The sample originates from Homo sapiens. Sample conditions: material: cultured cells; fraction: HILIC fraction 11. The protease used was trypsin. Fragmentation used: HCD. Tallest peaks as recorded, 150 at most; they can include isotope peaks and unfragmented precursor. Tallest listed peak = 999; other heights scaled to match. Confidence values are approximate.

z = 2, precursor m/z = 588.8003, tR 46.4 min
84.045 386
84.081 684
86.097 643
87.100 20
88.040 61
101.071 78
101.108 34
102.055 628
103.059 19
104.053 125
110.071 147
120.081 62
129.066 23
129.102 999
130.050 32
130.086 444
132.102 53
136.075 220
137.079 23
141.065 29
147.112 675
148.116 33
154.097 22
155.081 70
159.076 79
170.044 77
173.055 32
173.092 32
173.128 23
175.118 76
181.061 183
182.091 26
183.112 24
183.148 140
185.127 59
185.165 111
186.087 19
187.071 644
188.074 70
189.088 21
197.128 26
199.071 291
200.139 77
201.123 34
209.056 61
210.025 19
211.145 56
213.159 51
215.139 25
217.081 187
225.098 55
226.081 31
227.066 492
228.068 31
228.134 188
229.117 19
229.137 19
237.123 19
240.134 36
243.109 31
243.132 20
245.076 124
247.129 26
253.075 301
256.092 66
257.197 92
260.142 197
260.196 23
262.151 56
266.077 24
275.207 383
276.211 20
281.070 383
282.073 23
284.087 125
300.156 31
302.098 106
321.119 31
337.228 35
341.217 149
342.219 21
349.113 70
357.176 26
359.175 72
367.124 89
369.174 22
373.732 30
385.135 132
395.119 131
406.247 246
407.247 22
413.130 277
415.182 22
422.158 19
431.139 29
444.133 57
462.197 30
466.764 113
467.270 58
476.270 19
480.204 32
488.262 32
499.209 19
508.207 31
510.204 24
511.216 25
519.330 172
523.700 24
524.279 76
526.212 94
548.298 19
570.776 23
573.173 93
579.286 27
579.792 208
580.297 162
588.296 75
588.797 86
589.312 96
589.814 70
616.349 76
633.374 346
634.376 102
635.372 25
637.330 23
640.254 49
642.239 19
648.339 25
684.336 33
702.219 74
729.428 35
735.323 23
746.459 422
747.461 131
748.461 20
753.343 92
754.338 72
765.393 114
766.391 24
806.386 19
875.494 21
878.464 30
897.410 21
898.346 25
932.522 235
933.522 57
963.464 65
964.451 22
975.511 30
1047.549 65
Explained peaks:
* 147.112 = y(1)
* 275.207 = y(2)
* 406.247 = y(3)
* 519.330 = y(4)
* 633.374 = y(5)
* 746.459 = y(6)
* 373.732 = y(6)++
* 875.494 = y(7)
* 932.522 = y(8)
* 466.764 = y(8)++
* 1047.549 = y(9)
* 524.279 = y(9)++
* 245.076 = b(2)
* 302.098 = b(3)
* 431.139 = b(4)
* 129.102 = y(1)-H2O
* 130.086 = y(1)-NH3
* 257.197 = y(2)-H2O
* 616.349 = y(5)-NH3
* 729.428 = y(6)-NH3
* 227.066 = b(2)-H2O
* 284.087 = b(3)-H2O
* 413.130 = b(4)-H2O
* 526.212 = b(5)-H2O
* 640.254 = b(6)-H2O
* 753.343 = b(7)-H2O
* 102.055 = a(1)
* 217.081 = a(2)
* 579.792 = parent-H2O++
* 588.797 = parent++
* 159.076 = int. GE-CO
* 173.055 = int. DG
* 187.071 = int. GE
* 200.139 = int. LN-CO
* 215.139 = int. EL-CO
* 228.134 = int. LN
* 243.132 = int. EL
* 260.142 = int. MK
* 300.156 = int. GEL
* 341.217 = int. LNL
* 357.176 = int. ELN
* 359.175 = int. NLM
* 415.182 = int. DGEL
* 84.045 = Imm-E-H2O
* 84.081 = Imm-K-NH3
* 86.097 = Imm-L/I
* 88.040 = Imm-D
* 101.108 = Imm-K
* 104.053 = Imm-M
* 87.100 = Imm-L/I M+1
* 103.059 = a(1) M+1
* 148.116 = y(1) M+1
* 188.074 = int. GE M+1
* 228.068 = b(2)-H2O M+1
* 229.137 = int. LN M+1
* 276.211 = y(2) M+1
* 342.219 = int. LNL M+1
* 407.247 = y(3) M+1
* 467.270 = y(8)++ M+1
* 580.297 = parent-H2O++ M+1
* 634.376 = y(5) M+1
* 747.461 = y(6) M+1
* 748.461 = y(6) M+2
* 933.522 = y(8) M+1
Proposed peptide: EDGELNLMKK 0.99
Elemental formula: C49H85N13O18S
Precursor mass error: +0.4 ppm
Source protein: FACT complex subunit SPT16 (SUPT16H, Q9Y5B9)
Protein positions: 176-185
Protein's organism: Homo sapiens
Residues whose order the peaks leave open: none